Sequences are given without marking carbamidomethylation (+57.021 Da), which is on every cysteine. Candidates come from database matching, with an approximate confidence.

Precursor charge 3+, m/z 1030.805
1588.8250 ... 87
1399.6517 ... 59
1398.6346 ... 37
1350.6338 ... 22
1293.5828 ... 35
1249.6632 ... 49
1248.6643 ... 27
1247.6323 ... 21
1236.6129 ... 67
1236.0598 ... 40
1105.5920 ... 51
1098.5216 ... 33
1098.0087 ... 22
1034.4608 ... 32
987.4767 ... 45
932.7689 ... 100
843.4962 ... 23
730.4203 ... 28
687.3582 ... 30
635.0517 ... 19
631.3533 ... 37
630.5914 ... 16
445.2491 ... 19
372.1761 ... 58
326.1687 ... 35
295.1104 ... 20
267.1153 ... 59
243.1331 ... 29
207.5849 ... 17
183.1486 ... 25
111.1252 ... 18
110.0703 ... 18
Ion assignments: 631.3533 is y6, 730.4203 is y7, 843.4962 is y8, 1105.5920 is y10, 687.3582 is y12²⁺, 1098.0087 is y19²⁺, 1236.0598 is y21²⁺, 1293.5828 is y22²⁺, 1398.6346 is y24²⁺, 932.7689 is y24³⁺, 295.1104 is b2, 267.1153 is a2, 326.1687 is internal PID, 110.0703 is Imm-H
Shortlist:
#1 MYPIDFEKDDDSNFHMDFIVAASNLR	very likely
Modified residues: none
Formula: C137H200N34O44S2
Monoisotopic mass: 3089.3899 Da
Cleavages seen: 9 of 25
Taxon: Homo sapiens
Order not fixed by the main ion series: M1-Y2, P3-I4, F6-E7, K8-F14, H15-M16, D17-F18, A21-R26

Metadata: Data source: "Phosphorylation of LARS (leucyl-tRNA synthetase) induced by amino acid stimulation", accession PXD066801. This sample is of Homo sapiens origin. Sample details: strain: HEK293T; material: cells; genotype: overexpression of FLAG-tagged LARS; extract: anti-FLAG affinity purification, in-gel digest of LARS band. Protein cleavage by trypsin. The spectra were recorded on Orbitrap Eclipse.